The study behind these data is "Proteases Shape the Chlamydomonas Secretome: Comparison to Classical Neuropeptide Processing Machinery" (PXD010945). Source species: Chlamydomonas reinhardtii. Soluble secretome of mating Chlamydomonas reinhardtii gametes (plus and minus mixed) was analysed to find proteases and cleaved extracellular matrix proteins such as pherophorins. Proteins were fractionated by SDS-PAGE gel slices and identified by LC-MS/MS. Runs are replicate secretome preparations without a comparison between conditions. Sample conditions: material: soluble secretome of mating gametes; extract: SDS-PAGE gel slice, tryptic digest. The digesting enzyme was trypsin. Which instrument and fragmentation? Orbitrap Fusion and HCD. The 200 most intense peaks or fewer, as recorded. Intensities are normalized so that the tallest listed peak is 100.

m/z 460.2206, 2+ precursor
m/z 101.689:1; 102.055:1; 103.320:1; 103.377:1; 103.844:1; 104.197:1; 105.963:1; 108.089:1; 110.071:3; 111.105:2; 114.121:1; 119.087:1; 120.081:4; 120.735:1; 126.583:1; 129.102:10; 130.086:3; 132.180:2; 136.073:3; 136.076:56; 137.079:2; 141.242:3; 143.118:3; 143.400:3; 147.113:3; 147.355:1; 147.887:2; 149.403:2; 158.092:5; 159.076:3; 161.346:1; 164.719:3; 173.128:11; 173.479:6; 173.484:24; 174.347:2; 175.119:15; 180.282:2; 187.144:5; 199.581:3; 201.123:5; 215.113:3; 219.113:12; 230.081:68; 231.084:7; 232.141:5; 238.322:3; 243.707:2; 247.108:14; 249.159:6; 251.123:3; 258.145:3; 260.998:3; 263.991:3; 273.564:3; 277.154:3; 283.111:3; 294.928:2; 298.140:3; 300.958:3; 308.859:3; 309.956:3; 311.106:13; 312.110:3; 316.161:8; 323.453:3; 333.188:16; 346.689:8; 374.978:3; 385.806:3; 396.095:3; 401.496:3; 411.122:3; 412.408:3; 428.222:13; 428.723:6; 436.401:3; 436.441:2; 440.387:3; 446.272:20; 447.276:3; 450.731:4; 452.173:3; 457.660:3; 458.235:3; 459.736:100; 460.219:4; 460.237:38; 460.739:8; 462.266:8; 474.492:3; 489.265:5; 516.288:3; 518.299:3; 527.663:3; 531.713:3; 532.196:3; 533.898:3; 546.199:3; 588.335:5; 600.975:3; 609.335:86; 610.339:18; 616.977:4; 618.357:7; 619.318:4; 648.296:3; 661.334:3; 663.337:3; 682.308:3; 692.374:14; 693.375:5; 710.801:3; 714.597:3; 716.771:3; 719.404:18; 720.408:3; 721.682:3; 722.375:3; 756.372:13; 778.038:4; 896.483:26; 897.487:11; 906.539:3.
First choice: YM(ox)YLTGR
Probability correct: 99%
Elemental formula: C41H62N10O12S
Calculated mass: 918.4269 Da
Mass error: -0.3 ppm
Backbone bonds with an ion: 6 of 6
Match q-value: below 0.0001
Organism: Chlamydomonas reinhardtii
Precursor neutral mass: 918.427 Da
Residues whose order the peaks leave open: none
Peak annotations:
136.076,imm(Y)
137.079,imm(Y) iso1
158.092,y1-NH3
175.119,y1
215.113,y2-NH3
232.141,y2
247.108,b2-CH4SO
283.111,a2
311.106,b2
312.110,b2 iso1
316.161,y3-NH3
333.188,y3
428.222,precursor-CH4SO++
428.723,precursor-CH4SO++ iso1
446.272,y4
447.276,y4 iso1
460.219,precursor++
609.335,y5
610.339,y5 iso1
692.374,y6-CH4SO
693.375,y6-CH4SO iso1
756.372,y6